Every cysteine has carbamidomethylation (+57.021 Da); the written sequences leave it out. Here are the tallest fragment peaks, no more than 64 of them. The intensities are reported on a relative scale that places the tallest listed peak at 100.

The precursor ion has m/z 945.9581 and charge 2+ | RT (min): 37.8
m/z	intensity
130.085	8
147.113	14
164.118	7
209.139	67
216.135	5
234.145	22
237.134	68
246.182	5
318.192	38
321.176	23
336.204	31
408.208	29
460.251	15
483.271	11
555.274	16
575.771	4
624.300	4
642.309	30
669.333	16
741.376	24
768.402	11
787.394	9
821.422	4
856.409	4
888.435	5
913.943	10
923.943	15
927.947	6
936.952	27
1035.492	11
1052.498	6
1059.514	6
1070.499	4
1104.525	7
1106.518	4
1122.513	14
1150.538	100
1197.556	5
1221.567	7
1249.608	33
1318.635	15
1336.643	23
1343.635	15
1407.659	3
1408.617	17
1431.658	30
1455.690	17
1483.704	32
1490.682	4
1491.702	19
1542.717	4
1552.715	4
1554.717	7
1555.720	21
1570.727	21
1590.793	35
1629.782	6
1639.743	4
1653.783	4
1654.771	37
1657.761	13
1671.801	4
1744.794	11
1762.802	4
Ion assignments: 147.113 is y1 +K, 234.145 is y2 +S, 321.176 is y3 +S, 408.208 is y4 +S, 555.274 is y5 +F, 642.309 is y6 +S, 741.376 is y7 +V, 856.409 is y8 +D, 1104.525 is y10 +TF, 1431.658 is y13 +PTE, 460.251 is b4, 787.394 is b7 +PTE, 888.435 is b8 +T, 1150.538 is b10 +FD, 575.771 is b10 2+, 1249.608 is b11 +V, 1336.643 is b12 +S, 1483.704 is b13 +F, 1570.727 is b14 +S, 1657.761 is b15 +S, 1744.794 is b16 +S, 130.085 is y1-NH3, 216.135 is y2-H2O, 624.300 is y6-H2O, 1671.801 is y15-NH3, 1318.635 is b12-H2O, 1552.715 is b14-H2O, 1639.743 is b15-H2O, 1629.782 is a15, 936.952 is precursor-H2O 2+
Suggested sequence: TTTRPTETFDVSFSSSK, 0.99
Error: +0.5 ppm
Intensity explained: 51%
Bonds covered: 11 of 16
Protein: Adhesin domain-containing protein (SMACR_02321, A0A8S8ZZW6)
Location: 372-388
Measured neutral mass: 1889.902 Da
Residues the ladder does not order: T1-R4, P5-E7
Further peaks fit a co-eluting peptide: HVVFGEVADDQSM[Oxidation]NVVK (2+), giving 237.134 is b2, 246.182 is y2, 336.204 is b3, 483.271 is b4, 669.333 is b6, 768.402 is b7, 821.422 is y7, 1122.513 is y10, 1197.556 is b11, 1554.717 is y14, 1653.783 is y15

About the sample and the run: Derived from Sordaria macrospora. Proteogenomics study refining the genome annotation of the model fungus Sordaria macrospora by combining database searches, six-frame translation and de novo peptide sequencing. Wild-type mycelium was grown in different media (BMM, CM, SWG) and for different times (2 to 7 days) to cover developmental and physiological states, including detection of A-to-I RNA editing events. The sample: strain: R19027 (wild type); genotype: wild type; genome: PRJNA391581; material: mycelium; time: 7 days; medium: BMM liquid medium; method: trypsin digestion, pH 8. Digestion protease: trypsin.